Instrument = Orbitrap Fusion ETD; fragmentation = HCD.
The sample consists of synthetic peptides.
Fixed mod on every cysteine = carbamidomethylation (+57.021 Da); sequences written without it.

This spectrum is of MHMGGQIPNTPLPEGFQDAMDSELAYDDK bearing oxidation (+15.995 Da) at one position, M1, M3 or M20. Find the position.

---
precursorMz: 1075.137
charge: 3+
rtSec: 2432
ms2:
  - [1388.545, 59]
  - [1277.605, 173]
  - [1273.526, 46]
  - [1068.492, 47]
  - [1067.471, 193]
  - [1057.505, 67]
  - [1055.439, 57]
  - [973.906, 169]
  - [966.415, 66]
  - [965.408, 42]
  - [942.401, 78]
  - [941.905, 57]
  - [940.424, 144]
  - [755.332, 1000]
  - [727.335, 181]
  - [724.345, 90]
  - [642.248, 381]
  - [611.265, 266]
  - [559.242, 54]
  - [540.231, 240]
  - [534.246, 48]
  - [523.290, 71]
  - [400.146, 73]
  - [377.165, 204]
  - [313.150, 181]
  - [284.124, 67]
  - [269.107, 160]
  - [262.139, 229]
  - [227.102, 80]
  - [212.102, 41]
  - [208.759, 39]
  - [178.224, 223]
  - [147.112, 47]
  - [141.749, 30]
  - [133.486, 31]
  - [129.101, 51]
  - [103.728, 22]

The modified residue is M20: MHMGGQIPNTPLPEGFQDAM[Oxidation]DSELAYDDK. Fits M20, not M3: b6 at 642.248, b7 at 755.332 and b10 at 1067.471. The evidence from b6 at 642.248, b7 at 755.332 and b10 at 1067.471 fits M20 and not M1.

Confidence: near certain
Interpreted peaks: 147.11: y1 | 262.14: y2 | 377.17: y3 | 540.23: y4 | 611.27: y5 | 724.35: y6 | 940.42: y8 | 1055.44: y9 | 1273.53: y11 | 1388.55: y12 | 973.91: y17²⁺ | 269.11: b2 | 400.15: b3 | 642.25: b6 | 755.33: b7 | 966.42: b9 | 1067.47: b10 | 534.25: b10²⁺ | 1277.61: b12 | 129.10: y1-H2O | 941.91: y17-CH4SO²⁺ | 727.34: a7 | 212.10: internal PN | 227.10: internal PE | 284.12: internal PEG | 313.15: internal PNT | 523.29: internal PNTPL | 559.24: internal PEGFQ | 942.40: y17-CH4SO²⁺ isotope | 1068.49: b10 isotope